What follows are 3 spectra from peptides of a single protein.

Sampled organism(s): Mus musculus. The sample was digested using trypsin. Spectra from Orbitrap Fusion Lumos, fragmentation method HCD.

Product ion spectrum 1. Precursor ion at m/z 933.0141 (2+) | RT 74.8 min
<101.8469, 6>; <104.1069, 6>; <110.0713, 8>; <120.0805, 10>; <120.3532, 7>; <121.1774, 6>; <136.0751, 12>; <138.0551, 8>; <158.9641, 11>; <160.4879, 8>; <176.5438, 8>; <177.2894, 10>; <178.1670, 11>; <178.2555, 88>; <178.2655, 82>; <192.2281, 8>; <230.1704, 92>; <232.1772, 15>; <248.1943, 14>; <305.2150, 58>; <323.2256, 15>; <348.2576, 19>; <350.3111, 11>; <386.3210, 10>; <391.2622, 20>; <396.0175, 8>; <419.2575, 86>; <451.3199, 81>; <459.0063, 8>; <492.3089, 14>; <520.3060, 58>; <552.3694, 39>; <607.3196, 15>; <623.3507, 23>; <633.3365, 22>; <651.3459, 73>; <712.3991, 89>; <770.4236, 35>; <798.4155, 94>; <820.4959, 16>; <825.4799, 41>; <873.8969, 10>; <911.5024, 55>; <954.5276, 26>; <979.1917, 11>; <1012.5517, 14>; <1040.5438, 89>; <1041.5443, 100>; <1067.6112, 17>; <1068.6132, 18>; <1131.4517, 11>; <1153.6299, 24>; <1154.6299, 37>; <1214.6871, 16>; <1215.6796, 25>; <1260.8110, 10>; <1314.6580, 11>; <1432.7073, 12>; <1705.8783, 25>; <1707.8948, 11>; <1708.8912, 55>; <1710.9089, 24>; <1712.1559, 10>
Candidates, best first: {"(tmtpro)-NTMFLEIC(cam)TK(tmtpro)": "99%"}
Fragment ions:
<101.8469, 6> <?>; <104.1069, 6> <?>; <110.0713, 8> <?>; <120.0805, 10> <F immonium>; <120.3532, 7> <?>; <121.1774, 6> <?>; <136.0751, 12> <?>; <138.0551, 8> <?>; <158.9641, 11> <?>; <160.4879, 8> <?>; <176.5438, 8> <?>; <177.2894, 10> <?>; <178.1670, 11> <?>; <178.2555, 88> <?>; <178.2655, 82> <?>; <192.2281, 8> <?>; <230.1704, 92> <?>; <232.1772, 15> <?>; <248.1943, 14> <?>; <305.2150, 58> <tag ion>; <323.2256, 15> <?>; <348.2576, 19> <?>; <350.3111, 11> <?>; <386.3210, 10> <?>; <391.2622, 20> <a1+>; <396.0175, 8> <?>; <419.2575, 86> <b1+>; <451.3199, 81> <y1+>; <459.0063, 8> <?>; <492.3089, 14> <a2+>; <520.3060, 58> <b2+>; <552.3694, 39> <y2+>; <607.3196, 15> <?>; <623.3507, 23> <a3+>; <633.3365, 22> <b3-H2O+>; <651.3459, 73> <b3+>; <712.3991, 89> <y3+>; <770.4236, 35> <a4+>; <798.4155, 94> <b4+>; <820.4959, 16> <?>; <825.4799, 41> <y4+>; <873.8969, 10> <?>; <911.5024, 55> <b5+>; <954.5276, 26> <y5+>; <979.1917, 11> <?>; <1012.5517, 14> <a6+>; <1040.5438, 89> <b6+>; <1041.5443, 100> <b6+ M+1>; <1067.6112, 17> <y6+>; <1068.6132, 18> <y6+ M+1>; <1131.4517, 11> <?>; <1153.6299, 24> <b7+>; <1154.6299, 37> <?>; <1214.6871, 16> <y7+>; <1215.6796, 25> <?>; <1260.8110, 10> <?>; <1314.6580, 11> <?>; <1432.7073, 12> <?>; <1705.8783, 25> <?>; <1707.8948, 11> <?>; <1708.8912, 55> <?>; <1710.9089, 24> <?>; <1712.1559, 10> <?>

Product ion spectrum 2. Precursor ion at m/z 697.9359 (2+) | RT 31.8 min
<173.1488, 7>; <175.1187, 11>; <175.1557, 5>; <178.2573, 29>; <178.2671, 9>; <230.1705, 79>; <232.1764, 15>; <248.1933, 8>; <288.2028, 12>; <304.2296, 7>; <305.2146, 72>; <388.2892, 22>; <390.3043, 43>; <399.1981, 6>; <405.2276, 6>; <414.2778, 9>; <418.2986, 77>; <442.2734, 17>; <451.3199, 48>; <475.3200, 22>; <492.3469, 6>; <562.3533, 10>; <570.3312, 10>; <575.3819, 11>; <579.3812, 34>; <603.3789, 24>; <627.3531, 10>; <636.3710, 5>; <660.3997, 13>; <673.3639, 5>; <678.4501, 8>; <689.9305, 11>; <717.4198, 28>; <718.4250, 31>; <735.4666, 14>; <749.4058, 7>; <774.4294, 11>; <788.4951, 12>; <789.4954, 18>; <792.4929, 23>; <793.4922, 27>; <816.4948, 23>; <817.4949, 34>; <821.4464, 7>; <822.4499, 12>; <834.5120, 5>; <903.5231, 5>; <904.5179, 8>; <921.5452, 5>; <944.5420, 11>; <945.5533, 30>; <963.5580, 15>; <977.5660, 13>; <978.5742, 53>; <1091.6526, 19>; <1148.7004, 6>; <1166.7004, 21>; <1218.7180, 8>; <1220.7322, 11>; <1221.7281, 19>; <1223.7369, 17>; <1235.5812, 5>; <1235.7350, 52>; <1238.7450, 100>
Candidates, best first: {"(tmtpro)-LGQGGVQK(tmtpro)": "99%"}
Fragment ions:
<173.1488, 7> <?>; <175.1187, 11> <?>; <175.1557, 5> <?>; <178.2573, 29> <?>; <178.2671, 9> <?>; <230.1705, 79> <?>; <232.1764, 15> <?>; <248.1933, 8> <?>; <288.2028, 12> <?>; <304.2296, 7> <?>; <305.2146, 72> <tag ion>; <388.2892, 22> <?>; <390.3043, 43> <a1+>; <399.1981, 6> <?>; <405.2276, 6> <?>; <414.2778, 9> <?>; <418.2986, 77> <b1+>; <442.2734, 17> <?>; <451.3199, 48> <y1+>; <475.3200, 22> <b2+>; <492.3469, 6> <?>; <562.3533, 10> <y2-NH3+>; <570.3312, 10> <?>; <575.3819, 11> <a3+>; <579.3812, 34> <y2+>; <603.3789, 24> <b3+>; <627.3531, 10> <?>; <636.3710, 5> <?>; <660.3997, 13> <b4+>; <673.3639, 5> <?>; <678.4501, 8> <y3+>; <689.9305, 11> <?>; <717.4198, 28> <b5+>; <718.4250, 31> <?>; <735.4666, 14> <y4+>; <749.4058, 7> <?>; <774.4294, 11> <?>; <788.4951, 12> <a6+>; <789.4954, 18> <?>; <792.4929, 23> <y5+>; <793.4922, 27> <?>; <816.4948, 23> <b6+>; <817.4949, 34> <?>; <821.4464, 7> <?>; <822.4499, 12> <?>; <834.5120, 5> <?>; <903.5231, 5> <y6-NH3+>; <904.5179, 8> <?>; <921.5452, 5> <?>; <944.5420, 11> <b7+>; <945.5533, 30> <?>; <963.5580, 15> <?>; <977.5660, 13> <y7+>; <978.5742, 53> <?>; <1091.6526, 19> <?>; <1148.7004, 6> <?>; <1166.7004, 21> <?>; <1218.7180, 8> <?>; <1220.7322, 11> <?>; <1221.7281, 19> <?>; <1223.7369, 17> <?>; <1235.5812, 5> <?>; <1235.7350, 52> <?>; <1238.7450, 100> <?>

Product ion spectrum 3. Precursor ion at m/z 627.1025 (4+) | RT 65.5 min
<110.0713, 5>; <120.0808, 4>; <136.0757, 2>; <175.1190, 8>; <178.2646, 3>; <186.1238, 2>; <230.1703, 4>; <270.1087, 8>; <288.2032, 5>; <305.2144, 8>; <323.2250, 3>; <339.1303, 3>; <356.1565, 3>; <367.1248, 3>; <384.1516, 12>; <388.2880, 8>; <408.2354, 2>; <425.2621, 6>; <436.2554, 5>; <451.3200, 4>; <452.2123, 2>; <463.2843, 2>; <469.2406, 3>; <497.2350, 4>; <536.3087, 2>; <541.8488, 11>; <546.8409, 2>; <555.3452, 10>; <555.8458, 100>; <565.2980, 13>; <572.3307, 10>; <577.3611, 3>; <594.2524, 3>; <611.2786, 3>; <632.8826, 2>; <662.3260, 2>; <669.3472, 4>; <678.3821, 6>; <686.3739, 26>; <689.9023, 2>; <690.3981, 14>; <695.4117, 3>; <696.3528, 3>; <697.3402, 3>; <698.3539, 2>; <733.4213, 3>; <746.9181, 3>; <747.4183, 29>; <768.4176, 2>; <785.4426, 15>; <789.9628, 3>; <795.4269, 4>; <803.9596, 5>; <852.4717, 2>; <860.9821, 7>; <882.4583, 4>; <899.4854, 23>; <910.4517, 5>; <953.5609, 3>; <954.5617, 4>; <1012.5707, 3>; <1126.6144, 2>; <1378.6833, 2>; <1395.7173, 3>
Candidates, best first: {"(tmtpro)-MELK(tmtpro)PGDNLNVNFHLR": "99%"}
Fragment ions:
<110.0713, 5> <H immonium>; <120.0808, 4> <F immonium>; <136.0757, 2> <?>; <175.1190, 8> <y1+>; <178.2646, 3> <?>; <186.1238, 2> <?>; <230.1703, 4> <?>; <270.1087, 8> <internal-PGD>; <288.2032, 5> <y2+>; <305.2144, 8> <tag ion>; <323.2250, 3> <?>; <339.1303, 3> <?>; <356.1565, 3> <?>; <367.1248, 3> <?>; <384.1516, 12> <internal-PGDN>; <388.2880, 8> <?>; <408.2354, 2> <y3-NH3+>; <425.2621, 6> <y3+>; <436.2554, 5> <b1+>; <451.3200, 4> <?>; <452.2123, 2> <?>; <463.2843, 2> <?>; <469.2406, 3> <?>; <497.2350, 4> <internal-PGDNL>; <536.3087, 2> <?>; <541.8488, 11> <?>; <546.8409, 2> <b4-H2O++>; <555.3452, 10> <?>; <555.8458, 100> <b4++>; <565.2980, 13> <b2+>; <572.3307, 10> <y4+>; <577.3611, 3> <?>; <594.2524, 3> <?>; <611.2786, 3> <internal-PGDNLN>; <632.8826, 2> <b6++>; <662.3260, 2> <?>; <669.3472, 4> <y5-NH3+>; <678.3821, 6> <b3+>; <686.3739, 26> <y5+>; <689.9023, 2> <?>; <690.3981, 14> <b7++>; <695.4117, 3> <?>; <696.3528, 3> <?>; <697.3402, 3> <?>; <698.3539, 2> <y12++>; <733.4213, 3> <?>; <746.9181, 3> <?>; <747.4183, 29> <b8++>; <768.4176, 2> <y6-NH3+>; <785.4426, 15> <y6+>; <789.9628, 3> <?>; <795.4269, 4> <?>; <803.9596, 5> <b9++>; <852.4717, 2> <b10-NH3++>; <860.9821, 7> <b10++>; <882.4583, 4> <y7-NH3+>; <899.4854, 23> <y7+>; <910.4517, 5> <?>; <953.5609, 3> <?>; <954.5617, 4> <?>; <1012.5707, 3> <y8+>; <1126.6144, 2> <y9+>; <1378.6833, 2> <y12-NH3+>; <1395.7173, 3> <y12+>

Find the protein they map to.
Complement C3 (C3, P01027).